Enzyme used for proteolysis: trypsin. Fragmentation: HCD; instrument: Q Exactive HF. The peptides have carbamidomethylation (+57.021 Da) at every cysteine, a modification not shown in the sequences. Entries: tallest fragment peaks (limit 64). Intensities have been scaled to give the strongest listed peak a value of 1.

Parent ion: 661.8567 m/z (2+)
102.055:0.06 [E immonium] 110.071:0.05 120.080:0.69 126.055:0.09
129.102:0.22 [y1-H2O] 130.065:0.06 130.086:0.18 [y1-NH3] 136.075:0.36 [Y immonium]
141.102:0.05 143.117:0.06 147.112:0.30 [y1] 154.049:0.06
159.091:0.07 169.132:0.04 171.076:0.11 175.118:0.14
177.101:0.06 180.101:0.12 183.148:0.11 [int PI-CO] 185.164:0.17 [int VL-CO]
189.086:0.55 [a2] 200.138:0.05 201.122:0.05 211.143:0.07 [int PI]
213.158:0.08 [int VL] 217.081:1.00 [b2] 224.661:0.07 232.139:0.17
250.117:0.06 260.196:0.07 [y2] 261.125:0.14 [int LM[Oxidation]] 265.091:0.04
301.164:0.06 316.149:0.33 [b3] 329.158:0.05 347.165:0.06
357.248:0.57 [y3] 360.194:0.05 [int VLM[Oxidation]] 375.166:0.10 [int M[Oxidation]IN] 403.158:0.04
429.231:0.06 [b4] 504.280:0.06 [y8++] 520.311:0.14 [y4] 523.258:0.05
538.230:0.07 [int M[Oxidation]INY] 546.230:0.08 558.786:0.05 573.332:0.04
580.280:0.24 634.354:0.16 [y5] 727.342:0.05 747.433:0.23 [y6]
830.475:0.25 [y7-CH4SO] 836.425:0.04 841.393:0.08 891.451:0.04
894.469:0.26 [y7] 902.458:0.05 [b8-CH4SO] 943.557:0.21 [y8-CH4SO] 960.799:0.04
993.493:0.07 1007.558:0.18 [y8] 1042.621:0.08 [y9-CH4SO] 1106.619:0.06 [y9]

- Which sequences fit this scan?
  SEVLM[Oxidation]INYPIK (prob. 0.99)